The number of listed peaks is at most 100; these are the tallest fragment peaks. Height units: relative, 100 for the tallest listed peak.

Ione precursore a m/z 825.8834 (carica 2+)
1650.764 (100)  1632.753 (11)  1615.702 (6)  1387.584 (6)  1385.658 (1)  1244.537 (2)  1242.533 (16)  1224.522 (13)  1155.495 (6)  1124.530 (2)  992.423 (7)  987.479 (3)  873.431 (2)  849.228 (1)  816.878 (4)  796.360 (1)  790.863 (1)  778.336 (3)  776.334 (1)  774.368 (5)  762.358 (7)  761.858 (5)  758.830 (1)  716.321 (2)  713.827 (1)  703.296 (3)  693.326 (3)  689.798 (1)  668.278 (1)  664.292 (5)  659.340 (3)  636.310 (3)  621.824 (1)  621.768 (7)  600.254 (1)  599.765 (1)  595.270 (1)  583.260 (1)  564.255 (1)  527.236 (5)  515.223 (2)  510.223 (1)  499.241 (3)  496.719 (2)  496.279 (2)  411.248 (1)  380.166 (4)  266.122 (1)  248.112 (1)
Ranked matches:
1. AGHNFHNVDYSYVK: 99%
Precursor mass error: -3.9 ppm
Share of listed intensity explained: 84%
Bond coverage: 11 of 13
Measured neutral mass: 1649.752 Da
Residues whose order the peaks leave open: A1-G2, V13-K14
Fragment ions: 1650.76: p, 1242.53: b11, 1224.52: b11-H2O, 621.77: b11²⁺, 762.36: y12²⁺+i, 992.42: b9, 1387.58: b12-H2O, 1155.50: b10, 664.29: b6, 761.86: y12²⁺, 774.37: y6, 527.24: b5, 816.88: p-H2O²⁺, 380.17: b4, 499.24: a5, 703.30: b12²⁺, 778.34: b7, 659.34: y5, 987.48: y8, 636.31: y10²⁺, 693.33: y11²⁺, 496.72: b9²⁺, 873.43: y7, 1124.53: y9, 496.28: y4, 266.12: b3, 248.11: b3-H2O, 1385.66: y11

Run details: For digestion, trypsin was used. Note that the instrument was timsTOF Pro.